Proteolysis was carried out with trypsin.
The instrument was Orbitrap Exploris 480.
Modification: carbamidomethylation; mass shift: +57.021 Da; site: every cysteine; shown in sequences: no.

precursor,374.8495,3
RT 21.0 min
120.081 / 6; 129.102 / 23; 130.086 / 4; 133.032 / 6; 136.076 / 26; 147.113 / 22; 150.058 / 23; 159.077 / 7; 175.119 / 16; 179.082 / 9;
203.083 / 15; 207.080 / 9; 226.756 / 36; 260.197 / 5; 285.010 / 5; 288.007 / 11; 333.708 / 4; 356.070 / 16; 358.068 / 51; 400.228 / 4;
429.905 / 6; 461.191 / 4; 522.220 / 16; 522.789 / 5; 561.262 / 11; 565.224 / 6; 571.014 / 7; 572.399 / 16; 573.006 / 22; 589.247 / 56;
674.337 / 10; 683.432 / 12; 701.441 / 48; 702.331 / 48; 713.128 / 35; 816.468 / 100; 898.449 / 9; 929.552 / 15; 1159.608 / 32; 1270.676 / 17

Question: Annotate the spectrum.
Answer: 150.06 -> y1+ +M, 207.08 -> y2+ +G, 461.19 -> b4+, 589.25 -> b5+ +Q, 702.33 -> b6+ +L, 898.45 -> b8-H2O+, 674.34 -> a6+

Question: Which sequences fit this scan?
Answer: {"HDHAQLLTGM": "secure, 99%"}

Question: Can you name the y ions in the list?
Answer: y1 and y2.

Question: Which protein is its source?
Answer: BATXSVMPII5 (A0A1L8D675, Bothrops atrox), residues 280 to 289; the same sequence is also encoded elsewhere (other genes: 3).

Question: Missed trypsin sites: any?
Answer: No, none.

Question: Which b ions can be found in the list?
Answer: b4, b5 and b6.